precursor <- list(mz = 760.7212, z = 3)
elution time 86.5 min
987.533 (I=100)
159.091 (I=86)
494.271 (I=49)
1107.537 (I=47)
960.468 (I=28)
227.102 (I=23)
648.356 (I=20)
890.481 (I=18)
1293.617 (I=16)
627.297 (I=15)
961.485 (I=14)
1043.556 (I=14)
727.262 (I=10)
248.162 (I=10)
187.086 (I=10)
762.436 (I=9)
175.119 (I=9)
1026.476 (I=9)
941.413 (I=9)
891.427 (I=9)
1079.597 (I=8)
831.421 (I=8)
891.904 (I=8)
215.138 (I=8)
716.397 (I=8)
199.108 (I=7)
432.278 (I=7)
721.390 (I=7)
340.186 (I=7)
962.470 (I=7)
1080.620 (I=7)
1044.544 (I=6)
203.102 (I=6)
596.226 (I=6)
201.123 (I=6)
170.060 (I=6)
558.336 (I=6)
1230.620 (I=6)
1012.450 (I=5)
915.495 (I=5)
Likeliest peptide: KLDM[+15.9949]IVDEFWPEISEAITK
Match confidence: 0.99
PTMs: oxidation on M4
Precursor mass error: +1.0 ppm
Explained intensity: 74%
Bond coverage: 10 of 18
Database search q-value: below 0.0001
Taxon: Nasonia vitripennis
Measured neutral mass: 2279.142 Da
Stretches of unproven order: K1-D3, M4-V6, E12-I13, S14-E15, A16-I17, T18-K19
Fragment assignments: 159.09 = imm. W, 199.11 = internal PE-CO, 201.12 = internal IS, 215.14 = internal IT, 227.10 = internal PE, 248.16 = y2, 340.19 = b3-NH3, 432.28 = y4, 494.27 = y9++, 627.30 = internal PEISEA, 648.36 = y6, 716.40 = b6, 831.42 = b7, 890.48 = y8, 960.47 = b8, 962.47 = y16++, 987.53 = y9, 1107.54 = b9, 1293.62 = b10

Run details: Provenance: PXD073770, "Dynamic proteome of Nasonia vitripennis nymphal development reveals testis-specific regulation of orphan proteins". The sample was sourced from Nasonia vitripennis. Digestion enzyme: trypsin. Mass spectrometer used: Q Exactive HF.